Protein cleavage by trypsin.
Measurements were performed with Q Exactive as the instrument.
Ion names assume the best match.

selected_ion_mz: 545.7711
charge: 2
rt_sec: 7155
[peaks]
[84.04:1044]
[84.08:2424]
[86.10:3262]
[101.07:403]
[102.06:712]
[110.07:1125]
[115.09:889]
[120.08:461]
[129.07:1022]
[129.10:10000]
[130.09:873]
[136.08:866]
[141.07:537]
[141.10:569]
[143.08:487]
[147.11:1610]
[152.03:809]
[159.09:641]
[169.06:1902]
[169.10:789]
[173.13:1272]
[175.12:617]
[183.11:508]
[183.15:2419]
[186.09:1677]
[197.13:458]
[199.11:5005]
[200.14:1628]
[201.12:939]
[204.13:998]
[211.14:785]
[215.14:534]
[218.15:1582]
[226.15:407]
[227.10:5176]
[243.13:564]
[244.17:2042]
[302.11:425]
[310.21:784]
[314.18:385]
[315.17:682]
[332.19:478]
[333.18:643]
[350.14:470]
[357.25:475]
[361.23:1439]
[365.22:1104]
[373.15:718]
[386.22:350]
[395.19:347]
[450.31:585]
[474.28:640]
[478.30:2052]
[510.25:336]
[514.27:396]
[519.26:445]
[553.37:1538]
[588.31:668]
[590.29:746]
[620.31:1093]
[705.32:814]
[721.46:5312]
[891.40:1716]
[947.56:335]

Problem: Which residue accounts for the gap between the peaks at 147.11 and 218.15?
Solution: The spacing of 71.04 matches alanine (A), whose residue mass is 71.04.

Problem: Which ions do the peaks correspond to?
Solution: imm K-NH3 = 84.08; y1-H2O = 129.10; y1-NH3 = 130.09; y1 = 147.11; imm W = 159.09; b2-NH3 = 183.11; b2 = 200.14; y2-NH3 = 201.12; y2 = 218.15; y3-H2O = 315.17; y3 = 333.18; b3 = 386.22; y8²⁺ = 510.25; y4 = 519.26; y5 = 590.29; y6 = 705.32; y7 = 891.40

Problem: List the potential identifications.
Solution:
1) AKWDAWDAK: secure, 99%
Probably mixed in: AAPEPAPVLPK, charge 2, m/z 545.32; its peaks: b2 = 143.08; y2 = 244.17; y3 = 357.25; y5 = 553.37; y7 = 721.46; y9 = 947.56